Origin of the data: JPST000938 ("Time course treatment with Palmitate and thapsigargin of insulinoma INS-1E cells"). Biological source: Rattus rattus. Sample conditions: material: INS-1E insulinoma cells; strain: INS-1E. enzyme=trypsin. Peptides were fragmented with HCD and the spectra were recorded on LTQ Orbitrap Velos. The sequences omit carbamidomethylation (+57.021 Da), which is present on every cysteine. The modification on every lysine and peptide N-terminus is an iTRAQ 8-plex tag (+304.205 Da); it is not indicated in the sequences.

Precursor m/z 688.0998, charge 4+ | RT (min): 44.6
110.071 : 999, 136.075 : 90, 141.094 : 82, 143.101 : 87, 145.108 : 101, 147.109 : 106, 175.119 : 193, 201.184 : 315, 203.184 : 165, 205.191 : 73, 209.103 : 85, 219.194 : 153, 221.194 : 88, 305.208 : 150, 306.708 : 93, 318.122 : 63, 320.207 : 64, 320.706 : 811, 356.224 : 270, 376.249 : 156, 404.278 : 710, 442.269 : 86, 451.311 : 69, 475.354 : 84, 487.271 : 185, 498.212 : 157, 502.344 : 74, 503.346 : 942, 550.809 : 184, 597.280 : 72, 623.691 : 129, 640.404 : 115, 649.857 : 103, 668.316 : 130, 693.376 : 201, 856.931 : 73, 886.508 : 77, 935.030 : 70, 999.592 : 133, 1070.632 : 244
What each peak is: 110.07 = H immonium; 136.08 = Y immonium; 175.12 = y1; 209.10 = internal-HA; 305.21 = whole tag; 318.12 = y2-NH3; 320.71 = b3++; 356.22 = b4++; 404.28 = b1; 475.35 = a2; 487.27 = b6++; 498.21 = y3; 503.35 = b2; 550.81 = y6++; 597.28 = y4; 640.40 = b3; 668.32 = y5; 693.38 = y9++
First choice: VVHAFDM(+15.99)EDLGDKAVYCR - 99%
Modifications: oxidation on M7
Calculated monoisotopic mass: 2748.3825 Da
Precursor mass error: -4.5 ppm
Matched intensity: 68%
Bond coverage: 11 of 17
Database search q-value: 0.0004
Protein: CDGSH iron-sulfur domain-containing protein 1 (Cisd1, B0K020)
Residues whose order the peaks leave open: F5-D6, M7-D9, L10-D12, Y16-C17